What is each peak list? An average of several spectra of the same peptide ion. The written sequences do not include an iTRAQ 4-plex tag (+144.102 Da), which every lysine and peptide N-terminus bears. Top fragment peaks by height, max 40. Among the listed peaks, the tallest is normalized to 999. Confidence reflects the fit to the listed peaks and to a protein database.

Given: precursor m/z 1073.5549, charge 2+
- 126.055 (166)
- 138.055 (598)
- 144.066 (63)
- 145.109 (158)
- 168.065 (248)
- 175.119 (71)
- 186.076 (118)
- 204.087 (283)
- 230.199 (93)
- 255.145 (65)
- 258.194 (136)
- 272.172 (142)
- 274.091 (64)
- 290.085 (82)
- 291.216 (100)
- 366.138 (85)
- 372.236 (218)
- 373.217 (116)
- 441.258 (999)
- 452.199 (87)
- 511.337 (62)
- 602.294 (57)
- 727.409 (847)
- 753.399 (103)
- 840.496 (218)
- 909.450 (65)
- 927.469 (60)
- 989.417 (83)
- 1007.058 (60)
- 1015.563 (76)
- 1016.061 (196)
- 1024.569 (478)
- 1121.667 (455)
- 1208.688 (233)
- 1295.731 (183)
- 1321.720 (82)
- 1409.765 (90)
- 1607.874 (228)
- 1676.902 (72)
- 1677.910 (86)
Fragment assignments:
m/z 175.119: y1+ +R
m/z 272.172: y2+ +P
m/z 373.217: y3+ +T
m/z 727.409: y7+
m/z 840.496: y8+ +L
m/z 1121.667: y11+ +PAL
m/z 1208.688: y12+ +S
m/z 1295.731: y13+ +S
m/z 1409.765: y14+ +N
m/z 1607.874: y16+ +PT
m/z 258.194: b1+ +L
m/z 372.236: b2+ +N
m/z 255.145: y2-NH3+
m/z 1676.902: y17-H3PO4+
m/z 441.258: b3-H3PO4+
m/z 753.399: b6-H3PO4+
m/z 927.469: b8-H3PO4+
m/z 1321.720: b12-H3PO4+
m/z 230.199: a1+
m/z 1024.569: parent-H3PO4++
m/z 145.109: tag ion
m/z 1677.910: y17-H3PO4+ isotope
Assignment: LNS(+79.97)PTNSSPALLPSAVTPR, probability 99%
Mods: phosphorylation on S3
Calculated mass: 2145.0953 Da
Explained intensity: 67%
Backbone bonds with an ion: 12 of 18

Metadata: Species of origin: Mus musculus. Fragmentation mode: HCD.